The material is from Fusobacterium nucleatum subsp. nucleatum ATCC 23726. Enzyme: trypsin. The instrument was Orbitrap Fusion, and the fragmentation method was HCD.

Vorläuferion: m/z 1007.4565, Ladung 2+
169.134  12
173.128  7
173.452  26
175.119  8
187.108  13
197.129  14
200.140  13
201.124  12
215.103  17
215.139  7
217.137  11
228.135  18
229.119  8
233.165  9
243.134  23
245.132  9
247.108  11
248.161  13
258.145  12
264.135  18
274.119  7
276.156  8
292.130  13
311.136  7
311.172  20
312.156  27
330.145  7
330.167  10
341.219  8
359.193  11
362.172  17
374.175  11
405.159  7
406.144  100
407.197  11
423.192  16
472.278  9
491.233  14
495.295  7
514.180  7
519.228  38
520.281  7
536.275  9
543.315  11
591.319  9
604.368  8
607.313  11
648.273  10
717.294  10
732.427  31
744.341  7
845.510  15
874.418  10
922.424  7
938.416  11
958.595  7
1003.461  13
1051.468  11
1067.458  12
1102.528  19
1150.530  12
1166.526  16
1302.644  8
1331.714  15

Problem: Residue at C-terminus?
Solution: Lysine, written K.

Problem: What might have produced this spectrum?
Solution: [Gln->pyro-Glu]-QYMLESIVETDDALM[Oxidation]EK
Confidence: 0.99
Competing matches: none in contention

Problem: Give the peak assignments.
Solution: 276.16 = y(2), 423.19 = y(3), 536.28 = y(4), 607.31 = y(5), 938.42 = y(8), 1067.46 = y(9), 1166.53 = y(10), 406.14 = b(3), 519.23 = b(4), 648.27 = b(5), 258.15 = y(2)-H2O, 359.19 = y(3)-CH4SO, 472.28 = y(4)-CH4SO, 543.32 = y(5)-CH4SO, 874.42 = y(8)-CH4SO, 1003.46 = y(9)-CH4SO, 1102.53 = y(10)-CH4SO, 1302.64 = y(12)-CH4SO, 717.29 = b(6)-H2O, 247.11 = a(2), 491.23 = a(4), 312.16 = int LES-H2O, 330.17 = int LES, 374.18 = int MLE